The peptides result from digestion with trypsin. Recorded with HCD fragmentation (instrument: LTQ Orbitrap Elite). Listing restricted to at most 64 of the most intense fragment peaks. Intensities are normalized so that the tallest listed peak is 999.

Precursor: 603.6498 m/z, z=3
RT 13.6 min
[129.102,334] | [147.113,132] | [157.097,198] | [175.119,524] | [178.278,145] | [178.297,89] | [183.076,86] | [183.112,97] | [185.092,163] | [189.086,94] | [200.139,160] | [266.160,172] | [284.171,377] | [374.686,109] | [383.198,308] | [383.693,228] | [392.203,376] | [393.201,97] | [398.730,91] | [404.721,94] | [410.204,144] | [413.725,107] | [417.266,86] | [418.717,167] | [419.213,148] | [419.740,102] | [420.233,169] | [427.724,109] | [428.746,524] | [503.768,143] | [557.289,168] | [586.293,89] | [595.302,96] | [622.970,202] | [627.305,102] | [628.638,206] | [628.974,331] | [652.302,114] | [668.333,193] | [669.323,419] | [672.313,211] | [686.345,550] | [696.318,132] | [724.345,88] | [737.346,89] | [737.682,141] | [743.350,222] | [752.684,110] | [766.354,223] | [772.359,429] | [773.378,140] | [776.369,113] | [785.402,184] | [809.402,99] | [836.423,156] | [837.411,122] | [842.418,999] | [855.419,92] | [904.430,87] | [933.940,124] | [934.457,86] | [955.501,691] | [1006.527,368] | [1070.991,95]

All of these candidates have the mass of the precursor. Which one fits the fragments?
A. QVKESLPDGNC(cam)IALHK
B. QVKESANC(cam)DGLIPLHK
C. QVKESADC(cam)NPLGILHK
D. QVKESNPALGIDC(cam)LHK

Result: D, QVKESNPALGIDC(cam)LHK. Totals of matched b and y ions: 2 for A, 2 for B, 2 for C and 11 for D.

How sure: near certain
Annotation:
| m/z | ion |
|---|---|
| 129.102 | y1-H2O |
| 147.113 | y1 |
| 200.139 | a2 |
| 266.160 | y2-H2O |
| 284.171 | y2 |
| 383.198 | b7-H2O^2 |
| 383.693 | b7-NH3^2 |
| 392.203 | b7^2 |
| 393.201 | y6^2 |
| 418.717 | b8-H2O^2 |
| 427.724 | b8^2 |
| 503.768 | b10-H2O^2 |
| 557.289 | y4 |
| 668.333 | b6-H2O |
| 669.323 | b6-NH3 |
| 672.313 | y5 |
| 686.345 | b6 |
| 785.402 | y6 |
| 836.423 | b8-H2O |
| 837.411 | b8-NH3 |
| 842.418 | y7 |
| 955.501 | y8 |
| 1006.527 | b10-H2O |